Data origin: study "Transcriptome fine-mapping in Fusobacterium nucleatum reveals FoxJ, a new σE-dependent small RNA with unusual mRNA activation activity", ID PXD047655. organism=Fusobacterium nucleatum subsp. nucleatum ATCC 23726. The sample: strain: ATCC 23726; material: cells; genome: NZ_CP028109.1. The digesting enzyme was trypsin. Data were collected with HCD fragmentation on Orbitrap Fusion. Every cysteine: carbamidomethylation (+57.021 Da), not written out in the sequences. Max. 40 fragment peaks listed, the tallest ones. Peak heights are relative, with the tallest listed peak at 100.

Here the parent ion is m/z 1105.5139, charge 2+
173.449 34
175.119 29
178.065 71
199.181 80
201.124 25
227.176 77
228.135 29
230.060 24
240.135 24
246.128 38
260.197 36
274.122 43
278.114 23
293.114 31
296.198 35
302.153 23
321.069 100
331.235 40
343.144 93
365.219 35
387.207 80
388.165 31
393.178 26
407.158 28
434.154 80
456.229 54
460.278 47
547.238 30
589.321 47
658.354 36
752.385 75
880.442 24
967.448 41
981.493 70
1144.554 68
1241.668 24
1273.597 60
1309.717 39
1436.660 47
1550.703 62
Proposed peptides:
- LLCCINYEYTQYEEALK (99%)
Modifications: only the fixed ones
Mass error: +2.8 ppm
Intensity explained: 68%
Bond coverage: 14 of 16
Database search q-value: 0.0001
Taxon: Fusobacterium nucleatum
Order not fixed by the main ion series: L16-K17
Assignments: a2 at 199.18; b2 at 227.18; internal IN at 228.14; internal LC-CO at 246.13; y2 at 260.20; internal LC at 274.12; internal NY at 278.11; internal YE at 293.11; internal CC at 321.07; y3 at 331.24; b3 at 387.21; internal CIN at 388.17; internal YTQ at 393.18; internal NYE at 407.16; internal LCC at 434.15; y4 at 460.28; b4 at 547.24; y5 at 589.32; y6 at 752.39; y7 at 880.44; y8 at 981.49; y9 at 1144.55; y10 at 1273.60; y11 at 1436.66; y12 at 1550.70